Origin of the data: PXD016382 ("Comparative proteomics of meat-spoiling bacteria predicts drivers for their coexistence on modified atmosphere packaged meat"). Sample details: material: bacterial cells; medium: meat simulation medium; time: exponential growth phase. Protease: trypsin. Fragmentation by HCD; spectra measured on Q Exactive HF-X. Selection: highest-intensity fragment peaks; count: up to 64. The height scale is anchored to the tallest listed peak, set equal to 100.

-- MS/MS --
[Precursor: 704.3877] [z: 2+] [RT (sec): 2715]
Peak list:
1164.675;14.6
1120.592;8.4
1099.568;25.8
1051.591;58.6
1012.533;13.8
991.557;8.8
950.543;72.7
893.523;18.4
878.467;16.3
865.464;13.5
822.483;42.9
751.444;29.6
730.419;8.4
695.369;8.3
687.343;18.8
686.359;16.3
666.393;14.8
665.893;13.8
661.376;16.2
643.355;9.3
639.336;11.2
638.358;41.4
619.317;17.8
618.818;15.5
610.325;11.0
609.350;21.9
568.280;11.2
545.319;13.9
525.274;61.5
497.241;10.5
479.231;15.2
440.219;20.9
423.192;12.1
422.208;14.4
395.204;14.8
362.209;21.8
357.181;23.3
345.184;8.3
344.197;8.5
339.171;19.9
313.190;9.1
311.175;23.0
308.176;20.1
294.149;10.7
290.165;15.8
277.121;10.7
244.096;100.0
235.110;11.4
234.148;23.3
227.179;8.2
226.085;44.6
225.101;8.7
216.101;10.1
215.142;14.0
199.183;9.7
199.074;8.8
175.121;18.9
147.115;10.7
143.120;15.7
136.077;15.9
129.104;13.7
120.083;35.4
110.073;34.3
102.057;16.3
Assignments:
y1 +K	147.115
y2 +S	234.148
y3 +Q	362.209
y4 +Y	525.274
y5 +I	638.358
y6 +I	751.444
y7 +A	822.483
y8 +A	893.523
y9 +G	950.543
y10 +T	1051.591
y11 +L	1164.675
b2 +EN	244.096
b3 +L	357.181
y1-H2O	129.104
y3-H2O	344.197
y3-NH3	345.184
b2-H2O	226.085
b3-H2O	339.171
b4-H2O	440.219
b5-H2O	497.241
b6-H2O	568.280
a1	102.057
a2	216.101
internal II-CO	199.183
internal LT	215.142
internal II	227.179
internal GAAI	313.190
Imm-Y	136.077
Best match: ENLTGAAIIYQSK
Assignment confidence: very high
Molecular formula: C62H102N16O21
Mass error: +14.4 ppm
Share of listed intensity explained: 57%
Cleavages seen: 11 of 12
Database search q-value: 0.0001
Precursor neutral mass: 1406.761 Da
Stretches of unproven order: E1-N2